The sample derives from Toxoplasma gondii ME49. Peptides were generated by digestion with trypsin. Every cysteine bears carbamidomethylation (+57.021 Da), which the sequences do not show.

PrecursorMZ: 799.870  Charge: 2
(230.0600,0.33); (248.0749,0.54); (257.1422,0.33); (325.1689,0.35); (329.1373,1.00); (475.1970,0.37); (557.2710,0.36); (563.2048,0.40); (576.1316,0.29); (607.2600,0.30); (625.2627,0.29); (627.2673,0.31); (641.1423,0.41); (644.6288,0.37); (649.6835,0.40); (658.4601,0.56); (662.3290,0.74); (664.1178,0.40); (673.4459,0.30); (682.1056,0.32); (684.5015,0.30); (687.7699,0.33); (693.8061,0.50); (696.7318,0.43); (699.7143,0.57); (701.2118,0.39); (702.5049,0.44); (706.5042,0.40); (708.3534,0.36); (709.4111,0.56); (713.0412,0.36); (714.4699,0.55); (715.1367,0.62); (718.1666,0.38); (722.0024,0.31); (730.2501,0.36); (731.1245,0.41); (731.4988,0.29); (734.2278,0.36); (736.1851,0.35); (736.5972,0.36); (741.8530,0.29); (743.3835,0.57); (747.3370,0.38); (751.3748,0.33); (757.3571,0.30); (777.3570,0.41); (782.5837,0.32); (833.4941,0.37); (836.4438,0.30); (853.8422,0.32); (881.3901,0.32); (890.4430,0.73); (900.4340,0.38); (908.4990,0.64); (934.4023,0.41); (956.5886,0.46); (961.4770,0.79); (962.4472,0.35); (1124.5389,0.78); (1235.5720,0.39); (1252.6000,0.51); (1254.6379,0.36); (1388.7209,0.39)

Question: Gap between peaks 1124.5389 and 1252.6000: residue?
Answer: The spacing of 128.0611 matches glutamine (Q), whose residue mass is 128.0586.

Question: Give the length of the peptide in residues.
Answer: Number of residues: 13.

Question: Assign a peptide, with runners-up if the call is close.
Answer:
- CSVQYALDVVCER: very strong

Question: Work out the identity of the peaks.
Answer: y5 662.3290, y6 777.3570, y7 890.4430, y8 961.4770, y9 1124.5389, y10 1252.6000, b4 475.1970, y10-17 1235.5720, b2-18 230.0600

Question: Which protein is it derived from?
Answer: DNA-directed RNA polymerase II RPB3 (POLR2C, A0A125YK37), residues 240 to 252.

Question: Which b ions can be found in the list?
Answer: b4.

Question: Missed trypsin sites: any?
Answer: No.